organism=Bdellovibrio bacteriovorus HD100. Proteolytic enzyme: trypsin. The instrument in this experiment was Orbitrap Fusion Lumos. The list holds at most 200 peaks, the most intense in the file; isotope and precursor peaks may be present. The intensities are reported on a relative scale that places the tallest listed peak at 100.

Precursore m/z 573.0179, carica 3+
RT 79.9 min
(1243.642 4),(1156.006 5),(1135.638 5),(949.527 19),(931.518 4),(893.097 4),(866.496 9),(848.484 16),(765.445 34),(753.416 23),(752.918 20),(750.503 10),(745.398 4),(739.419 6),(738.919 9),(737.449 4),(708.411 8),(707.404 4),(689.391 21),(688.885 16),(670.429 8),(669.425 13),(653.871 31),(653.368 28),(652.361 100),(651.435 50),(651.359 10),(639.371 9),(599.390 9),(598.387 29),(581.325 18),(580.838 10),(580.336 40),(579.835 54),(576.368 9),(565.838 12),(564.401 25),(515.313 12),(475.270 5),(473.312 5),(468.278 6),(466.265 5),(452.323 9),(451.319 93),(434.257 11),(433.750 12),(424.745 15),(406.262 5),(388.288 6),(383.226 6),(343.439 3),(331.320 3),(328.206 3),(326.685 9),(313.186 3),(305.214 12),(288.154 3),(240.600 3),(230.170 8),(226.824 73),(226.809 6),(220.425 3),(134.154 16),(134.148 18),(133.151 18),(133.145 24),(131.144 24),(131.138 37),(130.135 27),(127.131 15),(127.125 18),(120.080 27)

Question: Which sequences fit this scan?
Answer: (+304.21)-EFAITTVSLK(+304.21) - near certain

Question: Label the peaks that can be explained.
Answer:
451.32,y1
564.40,y2
651.44,y3
750.50,y4
581.33,b2
652.36,b3
765.45,b4
866.50,b5
848.48,b5-H2O
949.53,b6-H2O
1135.64,b8-H2O
406.26,a1
737.45,a4
288.15,int TVS
120.08,Imm-F
305.21,intact tag
127.13,reporter
127.13,reporter
130.14,reporter
131.14,reporter
131.14,reporter
133.15,reporter
133.15,reporter
134.15,reporter
134.15,reporter
452.32,y1 isotope
653.37,b3 isotope

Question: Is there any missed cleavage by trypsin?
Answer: Zero missed sites.

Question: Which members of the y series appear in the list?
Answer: y1, y2, y3 and y4.